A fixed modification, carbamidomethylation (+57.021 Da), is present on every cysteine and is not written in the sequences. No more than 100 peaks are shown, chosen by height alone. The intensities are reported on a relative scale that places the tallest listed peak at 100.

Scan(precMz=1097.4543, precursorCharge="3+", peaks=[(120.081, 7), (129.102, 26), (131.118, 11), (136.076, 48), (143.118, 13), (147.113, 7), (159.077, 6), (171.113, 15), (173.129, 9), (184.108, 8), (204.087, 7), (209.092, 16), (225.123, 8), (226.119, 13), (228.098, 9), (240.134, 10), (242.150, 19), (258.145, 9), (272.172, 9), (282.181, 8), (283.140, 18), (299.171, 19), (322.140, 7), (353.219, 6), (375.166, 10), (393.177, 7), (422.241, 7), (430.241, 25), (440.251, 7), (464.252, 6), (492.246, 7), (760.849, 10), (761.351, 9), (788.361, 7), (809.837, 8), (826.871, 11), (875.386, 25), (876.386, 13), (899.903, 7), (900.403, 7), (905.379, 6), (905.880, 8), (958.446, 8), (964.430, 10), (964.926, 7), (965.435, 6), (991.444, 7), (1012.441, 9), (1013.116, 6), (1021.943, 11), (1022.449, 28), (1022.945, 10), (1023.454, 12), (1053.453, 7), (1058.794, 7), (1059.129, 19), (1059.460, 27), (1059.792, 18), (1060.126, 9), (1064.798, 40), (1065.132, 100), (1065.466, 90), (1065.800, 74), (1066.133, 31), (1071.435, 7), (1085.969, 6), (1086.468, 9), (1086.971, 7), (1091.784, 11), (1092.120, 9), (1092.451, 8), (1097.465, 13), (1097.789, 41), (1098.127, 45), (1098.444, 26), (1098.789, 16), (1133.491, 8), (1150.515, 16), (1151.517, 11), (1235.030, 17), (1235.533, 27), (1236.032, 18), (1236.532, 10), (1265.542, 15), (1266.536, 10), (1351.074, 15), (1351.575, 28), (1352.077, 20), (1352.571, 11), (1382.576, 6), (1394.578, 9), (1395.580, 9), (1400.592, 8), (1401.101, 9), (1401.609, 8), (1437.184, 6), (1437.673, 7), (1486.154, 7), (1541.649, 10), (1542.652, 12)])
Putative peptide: ASSFVYS[Phospho]PGRFSDHMFEDQFSNEDSAPR
Probability: 0.98
Theoretical neutral mass: 3289.3448 Da
Explained intensity: 69%
Protein's organism: Arabidopsis thaliana
Neutral mass: 3289.341 Da
Order not shown by the fragments: A1-S2, S3-F4, Y6-S7, P8-D13, N22-D24, S25-A26, P27-R28
Ions assigned: p-98^3+ iso1 1065.132; p-98^3+ iso2 1065.466; p-98^3+ iso3 1065.800; immonium Y 136.076; p^3+ iso2 1098.127; p^3+ iso1 1097.789; p-98^3+ 1064.798; y23-98^2+ iso1 1351.575; y9 1022.449; y21^2+ iso1 1235.533; p^3+ iso3 1098.444; y4 430.241; y8 875.386; y23-98^2+ iso2 1352.077; y21^2+ iso2 1236.032; y21^2+ 1235.030; y10 1150.515; y11 1265.542; y23-98^2+ 1351.074; p^3+ 1097.465; y8 iso1 876.386; y13 iso1 1542.652; y9 iso1 1023.454; y23-98^2+ iso3 1352.571; p-17^3+ 1091.784; b18-98^2+ 1021.943; y10 iso1 1151.517; y13 1541.649; y21^2+ iso3 1236.532; b17-98^2+ 964.430; b14-98^2+ 760.849; b4-18 375.166; y11 iso1 1266.536; y2 272.172; p-17^3+ iso1 1092.120; b3-18 228.098; y12 1394.578; y12 iso1 1395.580; b14-98^2+ iso1 761.351; b19-98^2+ iso1 1086.468; p-17^3+ iso2 1092.451; y15^2+ iso1 905.880; y10-17 1133.491; b14^2+ 809.837; b17-98^2+ iso1 964.926; y18-17^2+ 1071.435; b16-98^2+ 899.903; int(SSF) 322.140; b5 492.246; y7 788.361; b19-98^2+ iso2 1086.971; b16-98^2+ iso1 900.403; b4 393.177; immonium F 120.081; b19-98^2+ 1085.969; b17-98^2+ iso2 965.435; b2 159.077; a5 464.252; y15^2+ 905.379

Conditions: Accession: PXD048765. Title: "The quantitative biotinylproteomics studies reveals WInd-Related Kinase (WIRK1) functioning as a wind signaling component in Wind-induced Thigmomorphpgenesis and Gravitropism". The sample is from Arabidopsis thaliana. Arabidopsis transgenic plants expressing TurboID alone or fused to MKK1 or MKK2 were grown with biotin and estradiol, given a short wind treatment, and analysed by proximity-labeling biotinylproteomics with 15N/14N metabolic labeling. The aim was to find proteins near MKK1 and MKK2 in wind force signaling. Recorded for this sample: material: aerial parts; treatment: wind 4 m/s for 5 min; genotype: MKK1-TurboID transgenic. Acquired on Orbitrap Fusion Lumos.